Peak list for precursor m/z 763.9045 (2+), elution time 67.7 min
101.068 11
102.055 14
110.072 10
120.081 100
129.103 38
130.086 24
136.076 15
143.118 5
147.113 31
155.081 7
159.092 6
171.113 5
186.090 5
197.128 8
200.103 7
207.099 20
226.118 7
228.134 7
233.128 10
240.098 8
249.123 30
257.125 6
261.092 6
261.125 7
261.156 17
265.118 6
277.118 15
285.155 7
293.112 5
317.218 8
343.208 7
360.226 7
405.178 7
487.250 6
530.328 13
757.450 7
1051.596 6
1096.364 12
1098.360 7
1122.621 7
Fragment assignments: y1 +K = 147.113 | y2 +N = 261.156 | y3 +V = 360.226 | y5 +GL = 530.328 | y7 +NL = 757.450 | y9 +FF = 1051.596 | y10 +A = 1122.621 | b2 +FE = 277.118 | b3 +Q = 405.178 | y1-H2O = 129.103 | y1-NH3 = 130.086 | a2 = 249.123 | LG-CO internal = 143.118 | LG internal = 171.113 | QA internal = 200.103 | NL internal = 228.134 | NLG internal = 285.155 | immonium E = 102.055 | immonium F = 120.081
Candidate sequences: {"FEQAFFNLGLVNK": "confident"}
Modified residues: none; Elemental formula: C73H107N17O19; Precursor error: +1.0 ppm; Share of listed intensity explained: 66%; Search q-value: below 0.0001

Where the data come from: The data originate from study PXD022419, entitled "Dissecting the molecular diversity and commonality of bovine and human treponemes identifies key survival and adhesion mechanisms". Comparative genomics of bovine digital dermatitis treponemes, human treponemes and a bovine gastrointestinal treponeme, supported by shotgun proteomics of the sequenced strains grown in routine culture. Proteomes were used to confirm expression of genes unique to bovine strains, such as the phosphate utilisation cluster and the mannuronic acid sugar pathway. Sample details: material: cell pellet. The protease used was trypsin. Data were collected on Q Exactive.